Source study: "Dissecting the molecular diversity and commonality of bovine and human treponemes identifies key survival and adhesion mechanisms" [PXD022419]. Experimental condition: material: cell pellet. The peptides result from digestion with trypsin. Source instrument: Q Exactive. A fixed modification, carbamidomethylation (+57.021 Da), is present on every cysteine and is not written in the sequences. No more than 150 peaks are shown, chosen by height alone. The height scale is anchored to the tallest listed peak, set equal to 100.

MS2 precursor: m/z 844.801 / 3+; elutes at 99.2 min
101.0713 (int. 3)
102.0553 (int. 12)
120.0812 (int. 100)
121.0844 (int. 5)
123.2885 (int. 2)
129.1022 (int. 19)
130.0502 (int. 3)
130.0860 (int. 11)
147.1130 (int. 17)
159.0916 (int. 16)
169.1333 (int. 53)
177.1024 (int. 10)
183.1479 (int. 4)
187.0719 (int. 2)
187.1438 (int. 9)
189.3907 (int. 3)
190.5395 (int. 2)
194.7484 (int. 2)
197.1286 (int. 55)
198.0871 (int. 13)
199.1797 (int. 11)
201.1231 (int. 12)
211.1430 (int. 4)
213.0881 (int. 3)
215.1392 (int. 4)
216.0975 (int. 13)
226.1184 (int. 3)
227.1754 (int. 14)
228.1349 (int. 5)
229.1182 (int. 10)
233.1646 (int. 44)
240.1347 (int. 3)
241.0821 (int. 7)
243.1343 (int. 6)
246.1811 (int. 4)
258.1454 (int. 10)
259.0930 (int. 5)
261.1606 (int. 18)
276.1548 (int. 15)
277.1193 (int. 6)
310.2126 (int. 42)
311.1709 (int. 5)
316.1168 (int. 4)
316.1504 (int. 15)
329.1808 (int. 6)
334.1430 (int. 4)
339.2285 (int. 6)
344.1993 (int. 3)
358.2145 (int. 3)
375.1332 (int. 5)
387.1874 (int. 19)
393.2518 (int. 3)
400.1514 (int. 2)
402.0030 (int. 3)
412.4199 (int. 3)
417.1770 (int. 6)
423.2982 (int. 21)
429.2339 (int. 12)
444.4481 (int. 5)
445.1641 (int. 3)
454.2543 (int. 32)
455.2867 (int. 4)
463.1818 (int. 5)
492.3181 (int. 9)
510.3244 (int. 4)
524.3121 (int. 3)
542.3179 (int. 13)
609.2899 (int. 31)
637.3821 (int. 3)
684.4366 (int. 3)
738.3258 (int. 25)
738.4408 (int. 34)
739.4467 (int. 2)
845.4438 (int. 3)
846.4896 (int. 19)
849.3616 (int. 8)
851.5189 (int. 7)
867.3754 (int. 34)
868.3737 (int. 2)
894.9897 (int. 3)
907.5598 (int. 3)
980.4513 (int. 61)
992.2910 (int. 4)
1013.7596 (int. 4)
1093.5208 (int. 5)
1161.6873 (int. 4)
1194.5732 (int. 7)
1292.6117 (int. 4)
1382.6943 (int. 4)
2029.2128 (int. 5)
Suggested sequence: LFPVILSLDILNTLIEEGFEEK, highly likely, 90%
Modified residues: none; Chemical formula: C119H190N24O36; Monoisotopic mass: 2531.3775 Da; Explained intensity: 53%; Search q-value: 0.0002; From protein: Transcription elongation factor GreA (greA, A0A0B7GV08); Protein positions: 574-595
Fragment ions: 102.0553 (E immonium); 120.0812 (F immonium); 121.0844 (F immonium iso1); 129.1022 (y_1-H2O); 130.0860 (y_1-NH3); 147.1130 (y_1); 233.1646 (a_2); 258.1454 (y_2-H2O); 261.1606 (b_2); 276.1548 (y_2); 310.2126 (internal PVI); 311.1709 (internal LNT-H2O); 316.1504 (internal SLD); 329.1808 (internal LNT); 344.1993 (internal FPV); 358.2145 (b_3); 387.1874 (y_3-H2O); 423.2982 (internal PVIL); 429.2339 (internal LSLD); 455.2867 (internal LDIL); 463.1818 (internal EEGF); 510.3244 (internal PVILS); 609.2899 (y_5); 738.3258 (y_6); 849.3616 (y_7-H2O); 867.3754 (y_7); 868.3737 (y_7 iso1); 980.4513 (y_8); 1093.5208 (y_9); 1194.5732 (y_10)